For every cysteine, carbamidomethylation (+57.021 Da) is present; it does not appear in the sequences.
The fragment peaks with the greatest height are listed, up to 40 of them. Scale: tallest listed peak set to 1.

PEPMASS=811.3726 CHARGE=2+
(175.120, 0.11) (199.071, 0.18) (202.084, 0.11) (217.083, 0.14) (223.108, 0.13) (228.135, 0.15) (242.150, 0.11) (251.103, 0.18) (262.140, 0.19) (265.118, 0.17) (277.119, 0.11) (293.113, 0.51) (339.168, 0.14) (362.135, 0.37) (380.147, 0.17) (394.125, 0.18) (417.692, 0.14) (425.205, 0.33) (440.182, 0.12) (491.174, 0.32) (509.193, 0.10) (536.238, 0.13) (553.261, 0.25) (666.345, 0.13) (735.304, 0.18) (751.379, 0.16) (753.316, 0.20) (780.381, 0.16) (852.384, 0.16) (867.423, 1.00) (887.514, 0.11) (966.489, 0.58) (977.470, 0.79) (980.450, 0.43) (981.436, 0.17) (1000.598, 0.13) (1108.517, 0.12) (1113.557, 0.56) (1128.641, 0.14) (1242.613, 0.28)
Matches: {"ESYEFVSNLQYDK": "99%"}
Elemental formula: C73H104N16O26 | Theoretical neutral mass: 1620.7308 Da | Cleavages seen: 10 of 12 | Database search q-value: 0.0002 | Stretches of unproven order: E1-S2, D12-K13
Assigned peaks:
  199.071 b2-H2O
  202.084 int SN
  217.083 b2
  223.108 int SY-CO
  228.135 int NL
  242.150 int LQ
  251.103 int SY
  262.140 y2
  265.118 int YE-CO
  277.119 int EF
  293.113 int YE
  362.135 b3-H2O
  380.147 b3
  425.205 y3
  440.182 int YEF
  491.174 b4-H2O
  509.193 b4
  536.238 y4-NH3
  553.261 y4
  666.345 y5
  780.381 y6
  867.423 y7
  966.489 y8
  1113.557 y9
  1242.613 y10

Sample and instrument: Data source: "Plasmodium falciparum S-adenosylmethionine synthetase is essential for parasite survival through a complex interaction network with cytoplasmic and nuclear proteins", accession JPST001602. Sample conditions: organism: Plasmodium falciparum; strain: NF54; extract: streptavidin pull-down of biotinylated proteins; method: nanoLC-MS/MS Orbitrap Exploris 480 DDA positive mode. Proteins were subjected to digestion with trypsin. The technique used to fragment the peptides was HCD.